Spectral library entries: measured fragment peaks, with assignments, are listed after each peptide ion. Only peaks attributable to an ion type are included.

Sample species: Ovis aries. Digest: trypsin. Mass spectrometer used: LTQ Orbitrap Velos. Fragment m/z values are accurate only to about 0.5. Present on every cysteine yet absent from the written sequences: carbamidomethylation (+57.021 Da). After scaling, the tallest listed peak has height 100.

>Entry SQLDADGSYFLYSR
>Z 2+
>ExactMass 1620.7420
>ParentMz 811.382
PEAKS
262.1 23 y2, 329.2 23 b3, 425.3 71 y3, 538.4 44 y4, 630.5 25 b6
685.4 90 y5, 774.3 24 b8, 848.6 69 y6, 937.3 45 b9, 992.6 100 y8
1066.7 27 b10-H2O, 1107.6 81 y9, 1178.7 63 y10, 1197.8 30 b11, 1293.7 85 y11
1360.8 26 b12, 1406.9 64 y12
Est. probability: 99%